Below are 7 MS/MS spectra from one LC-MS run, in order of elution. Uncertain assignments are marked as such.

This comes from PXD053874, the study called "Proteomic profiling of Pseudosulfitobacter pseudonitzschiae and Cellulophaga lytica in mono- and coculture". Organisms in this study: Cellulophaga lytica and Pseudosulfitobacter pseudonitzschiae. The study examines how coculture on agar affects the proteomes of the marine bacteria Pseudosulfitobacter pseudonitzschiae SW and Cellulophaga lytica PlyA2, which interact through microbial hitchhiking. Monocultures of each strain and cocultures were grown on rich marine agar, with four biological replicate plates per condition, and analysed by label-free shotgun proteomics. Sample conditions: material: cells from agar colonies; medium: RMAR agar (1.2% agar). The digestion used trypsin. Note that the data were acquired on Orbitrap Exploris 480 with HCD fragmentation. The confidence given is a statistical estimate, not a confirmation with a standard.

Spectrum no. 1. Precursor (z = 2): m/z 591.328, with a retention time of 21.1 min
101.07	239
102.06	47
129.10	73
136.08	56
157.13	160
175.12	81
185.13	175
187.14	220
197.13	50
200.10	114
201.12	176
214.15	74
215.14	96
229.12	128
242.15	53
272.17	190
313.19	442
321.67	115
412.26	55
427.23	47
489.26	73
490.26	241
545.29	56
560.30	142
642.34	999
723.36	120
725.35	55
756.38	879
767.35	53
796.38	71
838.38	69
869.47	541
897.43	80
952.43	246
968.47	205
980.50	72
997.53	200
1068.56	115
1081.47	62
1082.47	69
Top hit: IAQINPC[+71.0371]VPR
Probability correct: 90%
Other contenders: none close
Observed mass: 1180.641 Da
Marked peaks:
ion	m/z
imm. Q	101.07
a2	157.13
y1	175.12
b2	185.13
VP internal	197.13
AQ internal	200.10
QI-CO internal	214.15
QI internal	242.15
y2	272.17
b3	313.19
y5²⁺	321.67
AQIN internal	427.23
y4	545.29
y5	642.34
y6	756.38
y7	869.47
y8-NH3	980.50
y8	997.53
y9	1068.56

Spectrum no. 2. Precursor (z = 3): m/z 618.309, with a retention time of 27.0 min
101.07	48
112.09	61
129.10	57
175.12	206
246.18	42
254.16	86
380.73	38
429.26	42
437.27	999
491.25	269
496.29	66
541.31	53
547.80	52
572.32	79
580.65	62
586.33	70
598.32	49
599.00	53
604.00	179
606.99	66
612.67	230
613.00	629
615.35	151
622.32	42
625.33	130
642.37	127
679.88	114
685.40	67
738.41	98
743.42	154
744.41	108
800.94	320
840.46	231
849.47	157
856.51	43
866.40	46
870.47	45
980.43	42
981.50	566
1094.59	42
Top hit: KQPFALTSNDENFDVK
Probability correct: 90%
Other contenders: none close
Theoretical neutral mass: 1851.9003 Da; Observed mass: 1851.905 Da
Marked peaks:
ion	m/z
imm. Q	101.07
y1-H2O	129.10
y2	246.18
y4-NH3	491.25
b5	572.32
y5	622.32
b6	685.40
y7	866.40
y8	980.43

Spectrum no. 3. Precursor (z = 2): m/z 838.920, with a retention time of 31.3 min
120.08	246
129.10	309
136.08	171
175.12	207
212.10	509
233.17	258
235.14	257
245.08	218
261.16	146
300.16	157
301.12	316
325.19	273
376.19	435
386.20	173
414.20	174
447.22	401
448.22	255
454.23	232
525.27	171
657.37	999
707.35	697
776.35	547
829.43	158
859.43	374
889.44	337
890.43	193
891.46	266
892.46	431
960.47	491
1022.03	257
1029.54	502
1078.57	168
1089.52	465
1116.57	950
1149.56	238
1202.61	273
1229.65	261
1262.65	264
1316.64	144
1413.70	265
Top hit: YVPNLEAINVDASDR isolated at M+1
Probability correct: 99%
Other contenders: none close
Theoretical neutral mass: 1674.8213 Da; Observed mass: 1675.825 Da (M+1 peak)
Marked peaks:
ion	m/z
imm. Y	136.08
y1	175.12
a2	235.14
PNL internal	325.19
y4	448.22
PNLE internal	454.23
PNLEA internal	525.27
y13²⁺	707.35
y7	776.35
y8	889.44
y9	960.47
y10	1089.52
y11	1202.61
y12	1316.64
y13	1413.70

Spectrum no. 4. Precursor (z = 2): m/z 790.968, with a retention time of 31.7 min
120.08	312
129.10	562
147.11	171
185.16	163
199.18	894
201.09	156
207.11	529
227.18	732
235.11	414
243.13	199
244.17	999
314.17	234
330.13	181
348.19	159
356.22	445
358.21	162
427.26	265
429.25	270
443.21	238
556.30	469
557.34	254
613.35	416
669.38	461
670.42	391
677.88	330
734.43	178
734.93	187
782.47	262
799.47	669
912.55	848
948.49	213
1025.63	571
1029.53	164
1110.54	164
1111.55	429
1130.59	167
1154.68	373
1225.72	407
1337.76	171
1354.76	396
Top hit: LLEAELLELKANPK
Probability correct: 99%
Other contenders: none close
Theoretical neutral mass: 1579.9185 Da; Observed mass: 1579.921 Da
Marked peaks:
ion	m/z
y1-H2O	129.10
y1	147.11
a2	199.18
EA internal	201.09
b2	227.18
LE internal	243.13
y2	244.17
LEA internal	314.17
EAE internal	330.13
b3	356.22
y3	358.21
b4	427.26
y4	429.25
LEAE internal	443.21
b5	556.30
y5	557.34
b6	669.38
y6	670.42
y12²⁺	677.88
y13²⁺	734.43
y13²⁺ 13C	734.93
b7	782.47
y7	799.47
y8	912.55
y9	1025.63
y10	1154.68
y11	1225.72
b12	1337.76
y12	1354.76

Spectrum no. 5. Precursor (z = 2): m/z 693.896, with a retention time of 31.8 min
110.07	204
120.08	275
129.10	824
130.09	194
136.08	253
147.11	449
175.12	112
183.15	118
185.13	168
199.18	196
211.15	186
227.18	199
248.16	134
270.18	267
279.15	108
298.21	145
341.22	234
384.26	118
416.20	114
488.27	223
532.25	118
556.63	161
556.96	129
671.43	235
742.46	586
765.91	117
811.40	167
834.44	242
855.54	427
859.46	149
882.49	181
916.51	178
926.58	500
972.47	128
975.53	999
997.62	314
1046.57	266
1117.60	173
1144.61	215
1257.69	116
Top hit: KLEVDIIDEAIK isolated at M+1
Probability correct: 75%
Other contenders: none close
Observed mass: 1385.777 Da (M+1 peak)
Marked peaks:
ion	m/z
y1-H2O	129.10
y1-NH3	130.09
y1	147.11
y8	916.51
y10	1144.61
y11	1257.69

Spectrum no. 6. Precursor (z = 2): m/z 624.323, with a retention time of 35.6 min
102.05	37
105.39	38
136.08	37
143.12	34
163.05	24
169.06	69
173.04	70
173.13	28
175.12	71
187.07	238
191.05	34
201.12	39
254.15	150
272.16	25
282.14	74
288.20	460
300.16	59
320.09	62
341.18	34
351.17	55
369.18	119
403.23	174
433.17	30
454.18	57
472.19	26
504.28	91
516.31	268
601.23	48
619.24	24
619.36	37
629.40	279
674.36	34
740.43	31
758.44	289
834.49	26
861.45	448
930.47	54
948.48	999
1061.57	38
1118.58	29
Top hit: EGISCEIIDLR
Probability correct: 90%
Other contenders: none close
Observed mass: 1246.631 Da
Marked peaks:
ion	m/z
a1	102.05
SC-CO internal	163.05
b2-H2O	169.06
SC-H2O internal	173.04
IS-CO internal	173.13
y1	175.12
b2	187.07
SC internal	191.05
IS internal	201.12
a3	272.16
b3-H2O	282.14
y2	288.20
b3	300.16
SCE internal	320.09
b4-H2O	369.18
y3	403.23
ISCE internal	433.17
b5-H2O	472.19
y4	516.31
b6-H2O	601.23
b6	619.24
y5	629.40
y6-H2O	740.43
y6	758.44
y7	861.45
y8-H2O	930.47
y8	948.48
y9	1061.57
y10	1118.58

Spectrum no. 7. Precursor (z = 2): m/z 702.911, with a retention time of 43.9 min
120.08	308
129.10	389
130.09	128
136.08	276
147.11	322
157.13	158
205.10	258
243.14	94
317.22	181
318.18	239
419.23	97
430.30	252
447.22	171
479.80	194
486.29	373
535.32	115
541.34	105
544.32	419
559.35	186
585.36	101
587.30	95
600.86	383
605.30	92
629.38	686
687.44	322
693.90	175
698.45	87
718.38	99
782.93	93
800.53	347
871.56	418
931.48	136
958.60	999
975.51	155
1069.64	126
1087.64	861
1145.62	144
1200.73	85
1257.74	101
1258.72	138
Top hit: FGIESALKELGLK
Probability correct: 99%
Other contenders: none close
Theoretical neutral mass: 1403.8024 Da; Observed mass: 1403.807 Da
Marked peaks:
ion	m/z
imm. F	120.08
y1-H2O	129.10
y1-NH3	130.09
y1	147.11
b2	205.10
IE internal	243.14
y3	317.22
b3	318.18
a4	419.23
y4	430.30
b4	447.22
y9²⁺	479.80
y10-H2O²⁺	535.32
y5-H2O	541.34
y10²⁺	544.32
y5	559.35
y11²⁺	600.86
b6	605.30
y12²⁺	629.38
y6	687.44
precursor-H2O²⁺	693.90
b7	718.38
y7	800.53
y8	871.56
y9	958.60
b9	975.51
y10-H2O	1069.64
y10	1087.64
b11	1145.62
y11	1200.73
y12	1257.74
b12	1258.72